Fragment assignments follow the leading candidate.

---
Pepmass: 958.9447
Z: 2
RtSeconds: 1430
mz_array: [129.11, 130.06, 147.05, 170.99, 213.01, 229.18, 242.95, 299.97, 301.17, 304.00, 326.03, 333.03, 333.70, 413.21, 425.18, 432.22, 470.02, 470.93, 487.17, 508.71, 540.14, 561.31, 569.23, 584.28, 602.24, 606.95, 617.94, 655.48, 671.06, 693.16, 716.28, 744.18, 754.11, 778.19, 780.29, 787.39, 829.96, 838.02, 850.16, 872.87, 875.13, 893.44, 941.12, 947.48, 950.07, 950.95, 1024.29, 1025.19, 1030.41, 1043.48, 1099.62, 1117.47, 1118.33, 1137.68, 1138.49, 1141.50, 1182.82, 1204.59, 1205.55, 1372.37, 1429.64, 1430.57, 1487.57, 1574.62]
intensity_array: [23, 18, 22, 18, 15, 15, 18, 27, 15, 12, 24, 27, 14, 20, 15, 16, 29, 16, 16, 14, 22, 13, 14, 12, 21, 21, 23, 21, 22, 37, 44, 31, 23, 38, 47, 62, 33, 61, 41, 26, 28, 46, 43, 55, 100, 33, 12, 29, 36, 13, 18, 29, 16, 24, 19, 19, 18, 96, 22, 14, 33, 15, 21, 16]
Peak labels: {"950.07": "parent-H2O(2+)", "1204.59": "y12", "787.39": "y16(2+)", "838.02": "y17(2+)", "780.29": "y8", "893.44": "y9", "693.16": "y7", "1030.41": "y10", "1429.64": "y14", "744.18": "y15(2+)", "470.02": "b5-H2O", "1117.47": "y11", "333.03": "y3", "1137.68": "b11", "326.03": "b3-H2O", "129.11": "y1-H2O", "1205.55": "y12 iso1", "147.05": "y1", "413.21": "b4-H2O", "1138.49": "b11 iso1", "242.95": "b2", "1118.33": "y11 iso1", "432.22": "y4", "1430.57": "y14 iso1", "569.23": "b11(2+)", "1024.29": "b10"}
Best hit: (+42.01)-AETSGPQSSHISSSSVGEK [confident]
Mods: acetylation on the N-terminus
Formula: C77H125N23O34
Theoretical neutral mass: 1915.8759 Da
Error: -0.6 ppm
Explained intensity: 51%
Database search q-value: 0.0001
Observed mass: 1915.875 Da
Residues the ladder does not order: A1-E2, P6-Q7, G17-E18

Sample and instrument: Sample species: Xenopus laevis. Enzymatic digestion was performed using trypsin. Fragmentation was carried out by HCD, with Orbitrap Fusion as the instrument. Fragment tolerance: 0.5 m/z.